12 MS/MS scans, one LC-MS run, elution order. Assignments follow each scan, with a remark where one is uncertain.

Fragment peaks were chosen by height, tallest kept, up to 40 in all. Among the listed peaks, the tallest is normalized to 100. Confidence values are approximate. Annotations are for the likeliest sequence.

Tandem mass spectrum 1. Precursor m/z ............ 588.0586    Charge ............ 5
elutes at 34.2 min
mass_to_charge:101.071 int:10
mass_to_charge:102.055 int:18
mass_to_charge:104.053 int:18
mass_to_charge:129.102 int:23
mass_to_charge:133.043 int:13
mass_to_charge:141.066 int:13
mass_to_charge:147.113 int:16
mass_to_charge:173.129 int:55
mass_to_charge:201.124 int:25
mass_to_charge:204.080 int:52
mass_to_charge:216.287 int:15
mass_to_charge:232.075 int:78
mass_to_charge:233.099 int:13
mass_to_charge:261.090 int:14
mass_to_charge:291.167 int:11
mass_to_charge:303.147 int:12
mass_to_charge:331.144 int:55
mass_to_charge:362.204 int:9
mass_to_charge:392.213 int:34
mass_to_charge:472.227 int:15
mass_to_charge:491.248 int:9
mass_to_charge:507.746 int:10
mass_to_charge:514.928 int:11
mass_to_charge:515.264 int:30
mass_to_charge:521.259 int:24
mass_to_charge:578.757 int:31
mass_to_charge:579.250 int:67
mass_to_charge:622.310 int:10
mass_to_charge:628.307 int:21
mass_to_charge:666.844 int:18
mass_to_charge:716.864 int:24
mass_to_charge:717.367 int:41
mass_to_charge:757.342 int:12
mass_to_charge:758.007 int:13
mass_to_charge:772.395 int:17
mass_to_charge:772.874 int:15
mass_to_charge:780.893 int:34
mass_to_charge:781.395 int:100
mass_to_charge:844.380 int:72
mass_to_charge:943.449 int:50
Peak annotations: 102.055 Imm-E | 104.053 Imm-M | 129.102 y1-H2O | 133.043 Imm-C(cam) | 147.113 y1 | 233.099 a2 | 261.090 b2 | 291.167 y3 | 392.213 y4 | 521.259 y5 | 622.310 y6
Potential peptides:
1. MENC[+57.0215]LGDSRHEAEKPETSENTETSGK, low, 60%

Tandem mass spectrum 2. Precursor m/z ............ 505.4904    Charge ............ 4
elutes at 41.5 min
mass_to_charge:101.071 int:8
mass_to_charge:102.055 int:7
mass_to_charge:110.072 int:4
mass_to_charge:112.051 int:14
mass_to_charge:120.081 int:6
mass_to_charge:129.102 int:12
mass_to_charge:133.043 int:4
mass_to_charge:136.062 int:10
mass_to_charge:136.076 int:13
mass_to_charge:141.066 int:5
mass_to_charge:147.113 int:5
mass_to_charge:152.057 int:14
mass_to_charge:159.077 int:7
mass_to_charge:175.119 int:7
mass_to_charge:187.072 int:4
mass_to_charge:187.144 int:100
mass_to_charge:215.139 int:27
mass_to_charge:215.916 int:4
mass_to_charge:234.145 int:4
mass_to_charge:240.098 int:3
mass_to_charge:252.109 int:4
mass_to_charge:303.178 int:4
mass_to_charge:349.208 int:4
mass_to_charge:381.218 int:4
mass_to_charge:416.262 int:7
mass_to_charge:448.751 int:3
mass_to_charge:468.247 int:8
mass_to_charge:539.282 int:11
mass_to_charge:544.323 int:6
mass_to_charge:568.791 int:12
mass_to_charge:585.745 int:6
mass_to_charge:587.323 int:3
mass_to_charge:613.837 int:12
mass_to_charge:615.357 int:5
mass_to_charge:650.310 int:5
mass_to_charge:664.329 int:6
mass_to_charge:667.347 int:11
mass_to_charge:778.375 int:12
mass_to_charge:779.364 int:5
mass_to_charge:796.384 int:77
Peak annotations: 101.071 Imm-Q | 102.055 Imm-E | 110.072 Imm-H | 136.076 Imm-Y | 175.119 y1 | 252.109 b2 | 303.178 y2 | 416.262 y3 | 544.323 y4 | 585.745 b10++ | 615.357 y5
Potential peptides:
1. NHMAEESKNEYAAQLQR, high, 90%
Likely co-fragmented peptide: TIEQASFSK, charge 2, m/z 505.76; its peaks: 147.113 y1 | 215.139 b2 | 234.145 y2 | 468.247 y4 | 539.282 y5 | 667.347 y6 | 796.384 y7

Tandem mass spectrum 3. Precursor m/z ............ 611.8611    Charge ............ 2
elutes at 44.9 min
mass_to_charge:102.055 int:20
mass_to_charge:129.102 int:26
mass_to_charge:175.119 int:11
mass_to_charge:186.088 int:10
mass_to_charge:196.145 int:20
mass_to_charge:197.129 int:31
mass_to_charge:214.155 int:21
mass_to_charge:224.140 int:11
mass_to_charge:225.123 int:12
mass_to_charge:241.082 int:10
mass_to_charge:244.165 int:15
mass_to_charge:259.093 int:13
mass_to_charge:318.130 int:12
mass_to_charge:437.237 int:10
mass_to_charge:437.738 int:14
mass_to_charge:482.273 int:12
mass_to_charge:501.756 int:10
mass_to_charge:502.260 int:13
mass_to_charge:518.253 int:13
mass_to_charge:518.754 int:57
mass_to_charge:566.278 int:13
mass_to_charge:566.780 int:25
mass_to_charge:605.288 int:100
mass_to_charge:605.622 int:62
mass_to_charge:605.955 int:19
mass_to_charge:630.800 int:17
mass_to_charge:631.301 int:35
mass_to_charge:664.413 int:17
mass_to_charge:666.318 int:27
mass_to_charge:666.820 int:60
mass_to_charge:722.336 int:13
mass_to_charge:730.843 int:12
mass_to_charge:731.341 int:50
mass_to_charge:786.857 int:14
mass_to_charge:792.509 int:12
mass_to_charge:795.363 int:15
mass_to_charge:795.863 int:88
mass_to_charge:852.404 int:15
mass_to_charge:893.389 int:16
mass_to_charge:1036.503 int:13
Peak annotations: 102.055 Imm-E | 129.102 y1-H2O | 318.130 b3 | 482.273 b9++ | 664.413 y6 | 792.509 y7
Potential peptides:
1. SETIKGPLHIK, high, 90%

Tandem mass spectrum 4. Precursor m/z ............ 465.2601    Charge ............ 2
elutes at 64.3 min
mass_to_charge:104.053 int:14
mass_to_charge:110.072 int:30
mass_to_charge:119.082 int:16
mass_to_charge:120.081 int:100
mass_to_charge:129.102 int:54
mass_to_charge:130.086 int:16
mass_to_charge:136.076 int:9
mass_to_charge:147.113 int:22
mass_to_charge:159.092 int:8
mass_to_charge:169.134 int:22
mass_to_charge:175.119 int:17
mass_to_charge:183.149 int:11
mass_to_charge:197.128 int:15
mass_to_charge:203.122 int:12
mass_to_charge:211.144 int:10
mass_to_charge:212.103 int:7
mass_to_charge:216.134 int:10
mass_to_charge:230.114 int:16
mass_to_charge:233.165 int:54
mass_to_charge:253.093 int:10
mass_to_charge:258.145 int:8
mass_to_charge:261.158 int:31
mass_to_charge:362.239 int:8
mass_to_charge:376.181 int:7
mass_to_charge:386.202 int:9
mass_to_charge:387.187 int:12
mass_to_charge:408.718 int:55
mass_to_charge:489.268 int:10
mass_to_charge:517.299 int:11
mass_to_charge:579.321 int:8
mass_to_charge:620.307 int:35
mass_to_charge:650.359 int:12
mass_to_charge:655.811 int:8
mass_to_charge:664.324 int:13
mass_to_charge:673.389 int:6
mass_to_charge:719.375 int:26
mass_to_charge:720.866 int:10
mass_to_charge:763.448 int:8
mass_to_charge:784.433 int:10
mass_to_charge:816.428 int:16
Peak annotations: 104.053 Imm-M | 129.102 y1-H2O | 130.086 y1-NH3 | 147.113 y1 | 183.149 a2 | 211.144 b2 | 261.158 y3 | 376.181 y4 | 408.718 y8++ | 489.268 y5 | 620.307 y6 | 719.375 y7 | 816.428 y8
Potential peptides:
1. LPVMLDGGK, very high, 99%

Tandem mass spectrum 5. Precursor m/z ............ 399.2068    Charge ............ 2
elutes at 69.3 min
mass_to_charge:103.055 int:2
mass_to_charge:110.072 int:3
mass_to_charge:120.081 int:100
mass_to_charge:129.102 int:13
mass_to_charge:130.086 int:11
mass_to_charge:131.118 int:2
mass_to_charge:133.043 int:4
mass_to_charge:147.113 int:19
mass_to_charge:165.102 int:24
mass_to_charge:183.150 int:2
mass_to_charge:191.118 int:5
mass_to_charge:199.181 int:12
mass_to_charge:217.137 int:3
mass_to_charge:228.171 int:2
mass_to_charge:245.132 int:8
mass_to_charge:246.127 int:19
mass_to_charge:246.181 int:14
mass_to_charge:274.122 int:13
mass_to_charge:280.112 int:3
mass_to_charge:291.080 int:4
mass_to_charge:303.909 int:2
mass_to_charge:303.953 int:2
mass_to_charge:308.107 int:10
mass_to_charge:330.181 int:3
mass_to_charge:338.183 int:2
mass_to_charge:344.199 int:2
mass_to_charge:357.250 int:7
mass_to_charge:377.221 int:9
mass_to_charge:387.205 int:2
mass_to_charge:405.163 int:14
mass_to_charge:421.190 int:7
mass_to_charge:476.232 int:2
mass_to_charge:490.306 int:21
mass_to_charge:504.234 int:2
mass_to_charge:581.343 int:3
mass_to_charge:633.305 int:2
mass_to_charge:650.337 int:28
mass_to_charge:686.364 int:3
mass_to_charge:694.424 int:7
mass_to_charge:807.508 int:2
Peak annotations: 308.107 y3 | 405.163 y4 | 490.306 b5 | 504.234 y5
Potential peptides:
1. VPPVPSDS, high, 90%

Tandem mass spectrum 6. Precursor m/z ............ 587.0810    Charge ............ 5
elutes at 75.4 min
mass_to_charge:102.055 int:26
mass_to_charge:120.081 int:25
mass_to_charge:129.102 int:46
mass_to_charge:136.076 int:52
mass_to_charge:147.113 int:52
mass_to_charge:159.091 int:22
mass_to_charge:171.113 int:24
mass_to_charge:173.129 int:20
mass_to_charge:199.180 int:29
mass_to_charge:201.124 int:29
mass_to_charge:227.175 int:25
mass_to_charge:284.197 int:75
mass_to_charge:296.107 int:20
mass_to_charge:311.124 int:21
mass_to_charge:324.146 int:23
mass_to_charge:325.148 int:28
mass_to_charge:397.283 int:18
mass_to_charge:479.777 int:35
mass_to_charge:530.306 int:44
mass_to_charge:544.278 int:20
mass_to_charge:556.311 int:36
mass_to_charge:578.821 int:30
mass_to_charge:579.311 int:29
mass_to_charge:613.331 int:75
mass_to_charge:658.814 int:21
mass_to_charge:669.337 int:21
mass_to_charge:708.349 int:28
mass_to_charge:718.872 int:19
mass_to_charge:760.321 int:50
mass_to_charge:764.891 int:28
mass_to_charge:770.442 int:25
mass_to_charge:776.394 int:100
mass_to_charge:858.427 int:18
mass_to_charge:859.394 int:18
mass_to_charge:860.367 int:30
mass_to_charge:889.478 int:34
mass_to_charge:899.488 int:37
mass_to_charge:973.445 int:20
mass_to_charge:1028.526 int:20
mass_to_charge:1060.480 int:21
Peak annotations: 102.055 Imm-E | 129.102 y1-H2O | 147.113 y1 | 159.091 Imm-W | 199.180 a2 | 227.175 b2 | 544.278 y9++ | 658.814 y11++ | 708.349 y12++ | 764.891 y13++
Potential peptides:
1. IISDC[+57.0215]EIAADEWLVNDPSKPHC[+57.0215]PHK, high, 90%

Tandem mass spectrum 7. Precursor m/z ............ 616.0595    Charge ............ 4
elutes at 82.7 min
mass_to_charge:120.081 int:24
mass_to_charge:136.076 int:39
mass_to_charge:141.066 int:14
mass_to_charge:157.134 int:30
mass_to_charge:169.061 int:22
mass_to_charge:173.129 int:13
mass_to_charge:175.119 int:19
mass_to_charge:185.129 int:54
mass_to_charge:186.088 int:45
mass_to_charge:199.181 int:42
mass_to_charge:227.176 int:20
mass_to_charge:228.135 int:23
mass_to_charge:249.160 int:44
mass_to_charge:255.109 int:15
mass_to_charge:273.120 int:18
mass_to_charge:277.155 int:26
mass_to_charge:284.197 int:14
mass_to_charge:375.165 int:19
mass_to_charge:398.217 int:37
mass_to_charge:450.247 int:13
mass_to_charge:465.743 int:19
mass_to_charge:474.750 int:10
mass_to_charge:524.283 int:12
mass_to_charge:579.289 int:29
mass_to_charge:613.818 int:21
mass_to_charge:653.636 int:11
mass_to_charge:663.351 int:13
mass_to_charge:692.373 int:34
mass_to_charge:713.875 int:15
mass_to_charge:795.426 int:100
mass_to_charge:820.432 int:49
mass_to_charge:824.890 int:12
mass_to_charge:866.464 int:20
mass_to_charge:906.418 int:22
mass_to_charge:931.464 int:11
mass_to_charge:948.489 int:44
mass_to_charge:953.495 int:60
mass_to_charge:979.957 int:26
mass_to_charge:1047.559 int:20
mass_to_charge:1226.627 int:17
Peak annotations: 120.081 Imm-F | 136.076 Imm-Y | 199.181 a2 | 227.176 b2 | 653.636 y15+++ | 824.890 y13++ | 906.418 y14++ | 979.957 y15++
Potential peptides:
1. ILYLFYEDMKENPKC[+57.0215]EIQK, low, 60%
Likely co-fragmented peptide: ALVQQLEQFR, charge 2, m/z 616.35; its peaks: 175.119 y1 | 185.129 b2 | 284.197 b3 | 450.247 y3 | 579.289 y4 | 692.373 y5 | 820.432 y6 | 948.489 y7 | 1047.559 y8

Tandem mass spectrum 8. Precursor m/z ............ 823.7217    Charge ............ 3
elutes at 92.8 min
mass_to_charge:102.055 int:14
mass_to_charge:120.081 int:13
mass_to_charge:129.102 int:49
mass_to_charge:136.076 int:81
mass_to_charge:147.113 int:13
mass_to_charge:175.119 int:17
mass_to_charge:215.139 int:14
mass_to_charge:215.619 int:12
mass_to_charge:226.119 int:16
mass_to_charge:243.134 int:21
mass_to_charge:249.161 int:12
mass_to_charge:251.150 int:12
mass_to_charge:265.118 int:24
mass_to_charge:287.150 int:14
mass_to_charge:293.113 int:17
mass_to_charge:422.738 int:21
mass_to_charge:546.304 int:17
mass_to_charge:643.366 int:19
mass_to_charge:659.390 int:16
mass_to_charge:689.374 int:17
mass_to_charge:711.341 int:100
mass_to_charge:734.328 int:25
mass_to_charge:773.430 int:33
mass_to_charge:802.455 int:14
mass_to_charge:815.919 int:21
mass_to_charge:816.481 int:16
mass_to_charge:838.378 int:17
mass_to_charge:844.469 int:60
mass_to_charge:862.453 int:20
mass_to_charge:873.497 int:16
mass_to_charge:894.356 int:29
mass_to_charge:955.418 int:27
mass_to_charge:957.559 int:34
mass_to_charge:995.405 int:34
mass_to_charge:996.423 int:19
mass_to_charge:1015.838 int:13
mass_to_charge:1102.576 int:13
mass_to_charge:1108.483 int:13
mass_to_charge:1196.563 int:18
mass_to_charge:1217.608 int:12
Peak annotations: 102.055 Imm-E | 136.076 Imm-Y | 175.119 y1 | 287.150 a2 | 734.328 y6 | 894.356 y7 | 995.405 y8 | 1108.483 y9
Potential peptides:
1. QWVEGDKLYLELTC[+57.0215]GDQVC[+57.0215]R, high, 90%

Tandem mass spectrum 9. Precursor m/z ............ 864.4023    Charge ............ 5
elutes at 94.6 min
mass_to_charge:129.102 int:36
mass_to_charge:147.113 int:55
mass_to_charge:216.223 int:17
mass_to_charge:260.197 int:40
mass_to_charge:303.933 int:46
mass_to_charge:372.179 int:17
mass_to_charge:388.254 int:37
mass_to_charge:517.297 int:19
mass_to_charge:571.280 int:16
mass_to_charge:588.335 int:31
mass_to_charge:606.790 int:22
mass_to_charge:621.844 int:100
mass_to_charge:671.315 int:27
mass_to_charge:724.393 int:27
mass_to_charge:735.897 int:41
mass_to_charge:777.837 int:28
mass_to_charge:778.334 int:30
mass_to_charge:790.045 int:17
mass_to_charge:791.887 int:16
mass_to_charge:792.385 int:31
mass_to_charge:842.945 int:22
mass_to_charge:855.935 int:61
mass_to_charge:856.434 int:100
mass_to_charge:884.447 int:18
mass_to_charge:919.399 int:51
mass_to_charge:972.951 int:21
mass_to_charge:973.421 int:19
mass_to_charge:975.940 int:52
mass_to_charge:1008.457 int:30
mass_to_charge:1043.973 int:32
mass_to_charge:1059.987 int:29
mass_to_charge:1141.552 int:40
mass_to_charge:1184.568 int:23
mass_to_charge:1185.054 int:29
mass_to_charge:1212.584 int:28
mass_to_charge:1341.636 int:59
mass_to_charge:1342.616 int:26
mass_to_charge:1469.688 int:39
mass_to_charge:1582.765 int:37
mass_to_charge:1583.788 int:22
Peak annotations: 129.102 y1-H2O | 147.113 y1 | 777.837 b13++ | 778.334 b13++ 13C | 790.045 y21+++ | 919.399 b16++ | 975.940 b17++ | 1008.457 y17++ | 1043.973 y18++ | 1059.987 b19++ | 1184.568 y21++
Potential peptides:
1. KAHC[+57.0215]LSEVEHDTM[+15.9949]PADLPAIAADFVEDQEVC[+57.0215]KNYAEAK, low, 60%

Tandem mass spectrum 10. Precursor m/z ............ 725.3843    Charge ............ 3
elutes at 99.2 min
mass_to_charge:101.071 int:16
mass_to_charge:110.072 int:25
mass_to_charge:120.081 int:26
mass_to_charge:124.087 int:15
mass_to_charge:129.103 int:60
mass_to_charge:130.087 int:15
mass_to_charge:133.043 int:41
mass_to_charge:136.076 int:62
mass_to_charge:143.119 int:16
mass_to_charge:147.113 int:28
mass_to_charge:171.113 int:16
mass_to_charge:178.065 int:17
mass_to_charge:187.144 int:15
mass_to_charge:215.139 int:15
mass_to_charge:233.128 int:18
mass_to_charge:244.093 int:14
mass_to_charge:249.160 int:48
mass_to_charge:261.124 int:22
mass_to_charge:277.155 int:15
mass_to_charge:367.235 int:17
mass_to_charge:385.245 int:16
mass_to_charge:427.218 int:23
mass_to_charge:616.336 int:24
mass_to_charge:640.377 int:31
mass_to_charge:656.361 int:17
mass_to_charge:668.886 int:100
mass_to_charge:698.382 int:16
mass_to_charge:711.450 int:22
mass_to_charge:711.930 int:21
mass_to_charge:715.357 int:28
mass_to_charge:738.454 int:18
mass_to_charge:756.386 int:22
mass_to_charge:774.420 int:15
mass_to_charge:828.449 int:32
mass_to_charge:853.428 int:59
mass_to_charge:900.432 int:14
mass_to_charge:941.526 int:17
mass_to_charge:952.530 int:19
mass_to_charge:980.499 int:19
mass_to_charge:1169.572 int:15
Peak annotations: 101.071 Imm-Q | 110.072 Imm-H | 136.076 Imm-Y | 249.160 a2 | 277.155 b2 | 427.218 y8++ | 616.336 int(PYLEL) | 698.382 y13++ | 756.386 y7 | 853.428 y8 | 1169.572 y11
Potential peptides:
1. YLPYLELLSQTPTANAHSR, high, 90%

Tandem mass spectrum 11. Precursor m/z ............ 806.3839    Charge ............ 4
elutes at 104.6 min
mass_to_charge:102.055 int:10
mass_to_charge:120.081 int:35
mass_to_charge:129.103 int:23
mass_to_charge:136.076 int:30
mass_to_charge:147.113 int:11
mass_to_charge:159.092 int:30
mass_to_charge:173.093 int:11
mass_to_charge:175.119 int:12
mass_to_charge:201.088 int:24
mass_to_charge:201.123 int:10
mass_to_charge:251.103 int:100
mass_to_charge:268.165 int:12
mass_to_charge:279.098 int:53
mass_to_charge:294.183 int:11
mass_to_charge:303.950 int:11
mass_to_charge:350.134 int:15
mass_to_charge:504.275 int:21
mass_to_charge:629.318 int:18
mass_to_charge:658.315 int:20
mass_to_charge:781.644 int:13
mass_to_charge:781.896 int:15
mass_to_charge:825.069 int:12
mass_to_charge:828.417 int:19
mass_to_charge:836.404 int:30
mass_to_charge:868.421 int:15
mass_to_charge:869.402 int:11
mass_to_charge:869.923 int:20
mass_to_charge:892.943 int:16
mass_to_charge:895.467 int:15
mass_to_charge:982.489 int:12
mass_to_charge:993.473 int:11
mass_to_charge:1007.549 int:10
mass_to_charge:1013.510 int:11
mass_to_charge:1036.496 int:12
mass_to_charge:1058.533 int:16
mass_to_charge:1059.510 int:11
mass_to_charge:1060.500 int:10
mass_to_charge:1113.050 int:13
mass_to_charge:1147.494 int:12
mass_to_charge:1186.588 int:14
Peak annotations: 102.055 Imm-E | 120.081 Imm-F | 136.076 Imm-Y | 159.092 Imm-W | 173.093 int(AE-CO) | 175.119 y1 | 201.088 int(AE) | 251.103 a2 | 279.098 b2 | 350.134 b3 | 825.069 y21+++ | 1036.496 y27+++ | 1113.050 y19++ | 1186.588 y20++
Potential peptides:
1. DYASALETFAEGQKLDSTDTNFDTWIKR, high, 90%

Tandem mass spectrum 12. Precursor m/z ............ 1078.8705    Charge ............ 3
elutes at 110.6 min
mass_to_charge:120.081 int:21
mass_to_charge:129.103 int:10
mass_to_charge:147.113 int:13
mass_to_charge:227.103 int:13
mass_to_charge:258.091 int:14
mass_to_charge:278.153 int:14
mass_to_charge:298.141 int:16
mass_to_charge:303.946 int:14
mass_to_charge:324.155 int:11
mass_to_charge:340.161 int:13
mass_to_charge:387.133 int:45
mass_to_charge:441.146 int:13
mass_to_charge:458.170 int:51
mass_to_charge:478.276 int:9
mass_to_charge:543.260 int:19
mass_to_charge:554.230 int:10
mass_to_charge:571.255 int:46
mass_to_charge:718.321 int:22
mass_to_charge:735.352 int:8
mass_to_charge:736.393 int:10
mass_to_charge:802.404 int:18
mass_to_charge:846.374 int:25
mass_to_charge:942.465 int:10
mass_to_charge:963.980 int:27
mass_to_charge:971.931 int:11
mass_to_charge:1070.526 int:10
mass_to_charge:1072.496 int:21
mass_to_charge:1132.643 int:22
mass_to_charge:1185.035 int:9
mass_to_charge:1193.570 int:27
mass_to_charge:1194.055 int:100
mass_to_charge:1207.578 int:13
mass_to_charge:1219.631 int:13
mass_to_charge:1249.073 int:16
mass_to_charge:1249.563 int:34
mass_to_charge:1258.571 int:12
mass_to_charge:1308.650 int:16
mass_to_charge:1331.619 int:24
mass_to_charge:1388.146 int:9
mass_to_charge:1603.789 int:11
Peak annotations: 120.081 Imm-F | 129.103 y1-H2O | 147.113 y1 | 736.393 y6 | 802.404 y14++ | 963.980 y17++ | 1219.631 y10 | 1308.650 b12 | 1603.789 y14
Potential peptides:
1. LSIFADKAFADEPPEPEASPSLWEIEFAK, low, 60%

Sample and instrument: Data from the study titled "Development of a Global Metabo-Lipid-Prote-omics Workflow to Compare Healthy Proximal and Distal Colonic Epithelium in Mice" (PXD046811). Sample organism: Mus musculus. Sample details: genotype: wild type; health: healthy. Enzyme used for proteolysis: trypsin. The mass spectrometer used was Q Exactive HF-X, with HCD as the fragmentation method.